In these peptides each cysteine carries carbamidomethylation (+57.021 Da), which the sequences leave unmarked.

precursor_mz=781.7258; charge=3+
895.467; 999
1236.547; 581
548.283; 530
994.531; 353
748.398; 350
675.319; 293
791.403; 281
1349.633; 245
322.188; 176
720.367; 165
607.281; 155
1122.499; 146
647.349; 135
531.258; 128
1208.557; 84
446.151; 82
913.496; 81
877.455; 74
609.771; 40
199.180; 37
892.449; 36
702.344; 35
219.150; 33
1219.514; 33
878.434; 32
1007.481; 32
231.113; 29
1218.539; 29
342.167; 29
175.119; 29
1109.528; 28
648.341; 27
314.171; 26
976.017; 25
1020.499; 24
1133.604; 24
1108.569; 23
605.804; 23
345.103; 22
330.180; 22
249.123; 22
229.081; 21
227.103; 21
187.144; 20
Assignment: [+27.9949]-AELQHIATDDNLVFTVPEFR
Reliability: moderate, 75%
Neutral mass: 2342.156 Da
Annotation:
y1	175.119
PE internal	227.103
b2	229.081
FT-H2O internal	231.113
FT internal	249.123
a3	314.171
y2	322.188
b3	342.167
DDN internal	345.103
TDDN internal	446.151
y4-NH3	531.258
y4	548.283
b5	607.281
b11-H2O 2+	609.771
y5	647.349
b12 2+	675.319
b6	720.367
y6	748.398
b7	791.403
y7-H2O	877.455
y7-NH3	878.434
b8	892.449
y7	895.467
y8	994.531
b9	1007.481
b10	1122.499
a11	1208.557
b11-H2O	1218.539
b11-NH3	1219.514
b11	1236.547
b12	1349.633

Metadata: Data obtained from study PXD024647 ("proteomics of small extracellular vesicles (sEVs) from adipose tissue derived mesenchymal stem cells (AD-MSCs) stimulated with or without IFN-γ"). Biological source: Homo sapiens. Recorded for this sample: strain: adipose tissue-derived mesenchymal stem cells (passage 4); material: small extracellular vesicles from culture supernatant; treatment: interferon gamma pre-conditioning; medium: serum-free advanced DMEM with GlutaMAX; time: 48 h conditioning; extract: ultracentrifugation-enriched small extracellular vesicles, tryptic digest. The sample was digested using trypsin. Run on Q Exactive HF.